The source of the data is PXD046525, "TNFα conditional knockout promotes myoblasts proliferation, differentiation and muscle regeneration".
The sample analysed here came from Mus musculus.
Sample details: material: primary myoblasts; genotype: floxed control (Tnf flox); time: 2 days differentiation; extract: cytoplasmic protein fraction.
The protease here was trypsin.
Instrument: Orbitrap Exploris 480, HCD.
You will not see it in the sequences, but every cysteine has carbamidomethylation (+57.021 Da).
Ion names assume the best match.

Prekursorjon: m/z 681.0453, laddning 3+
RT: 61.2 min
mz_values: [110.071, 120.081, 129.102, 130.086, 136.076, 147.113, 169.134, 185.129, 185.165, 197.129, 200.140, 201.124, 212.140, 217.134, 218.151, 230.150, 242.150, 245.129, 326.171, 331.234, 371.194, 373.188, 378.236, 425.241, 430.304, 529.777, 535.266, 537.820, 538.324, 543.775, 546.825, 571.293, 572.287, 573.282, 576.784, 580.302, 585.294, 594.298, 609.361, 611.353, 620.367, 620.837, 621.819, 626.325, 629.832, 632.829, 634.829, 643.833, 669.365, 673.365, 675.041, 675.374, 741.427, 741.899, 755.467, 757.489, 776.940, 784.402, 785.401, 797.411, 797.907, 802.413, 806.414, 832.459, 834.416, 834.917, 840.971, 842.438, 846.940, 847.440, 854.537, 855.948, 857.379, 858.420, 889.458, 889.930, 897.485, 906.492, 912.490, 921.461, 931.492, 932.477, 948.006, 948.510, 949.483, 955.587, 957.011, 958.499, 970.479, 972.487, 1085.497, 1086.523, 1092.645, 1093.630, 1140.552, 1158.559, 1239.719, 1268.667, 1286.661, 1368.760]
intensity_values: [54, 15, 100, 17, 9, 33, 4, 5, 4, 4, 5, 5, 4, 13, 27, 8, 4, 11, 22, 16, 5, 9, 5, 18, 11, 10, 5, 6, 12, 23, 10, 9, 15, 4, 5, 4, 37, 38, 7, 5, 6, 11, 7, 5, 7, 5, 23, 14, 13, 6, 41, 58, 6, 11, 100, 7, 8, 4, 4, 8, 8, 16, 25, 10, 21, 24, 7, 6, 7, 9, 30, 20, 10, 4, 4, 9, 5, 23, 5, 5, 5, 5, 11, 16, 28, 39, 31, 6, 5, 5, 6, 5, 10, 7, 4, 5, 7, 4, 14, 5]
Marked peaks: 147.113 (y1+); 218.151 (y2+); 331.234 (y3+); 430.304 (y4+); 755.467 (y7+); 378.236 (y7++); 854.537 (y8+); 955.587 (y9+); 1092.645 (y10+); 546.825 (y10++); 1239.719 (y11+); 620.367 (y11++); 1368.760 (y12+); 741.427 (y13++); 776.940 (y14++); 840.971 (y15++); 906.492 (y16++); 957.011 (y17++); 230.150 (b2+); 245.129 (b4++); 673.365 (b6+); 802.413 (b7+); 949.483 (b8+); 543.775 (b9++); 594.298 (b10++); 1286.661 (b11+); 643.833 (b11++); 741.899 (b13++); 806.414 (b14++); 855.948 (b15++); 912.490 (b16++); 948.006 (b17++); 129.102 (y1-H2O+); 130.086 (y1-NH3+); 200.140 (y2-H2O+); 201.124 (y2-NH3+); 537.820 (y10-H2O++); 611.353 (y11-H2O++); 832.459 (y15-NH3++); 897.485 (y16-H2O++); 948.510 (y17-NH3++); 212.140 (b2-H2O+); 784.402 (b7-H2O+); 535.266 (b9-NH3++); 585.294 (b10-H2O++); 634.829 (b11-H2O++); 797.411 (b14-H2O++); 797.907 (b14-NH3++); 846.940 (b15-H2O++); 847.440 (b15-NH3++); 675.041 (precursor-H2O+++); 675.374 (precursor-NH3+++); 169.134 (internal VP-CO); 185.129 (internal AL); 197.129 (internal VP); 326.171 (internal PVE); 425.241 (internal VPVE); 538.324 (internal PVEVL); 609.361 (internal PVEVLA); 110.071 (Imm-H); 120.081 (Imm-F)
Proposed peptide: KTMQALEFHTVPVEVLAK
Probability: 99%
Modified residues: none | Share of listed intensity explained: 79% | Cleavages seen: 16 of 17 | Protein: Galectin-3-binding protein (Lgals3bp, Q07797) | Residues: 376-393 | Taxon: Mus musculus | Measured neutral mass: 2040.114 Da | Residues whose order the peaks leave open: P12-V13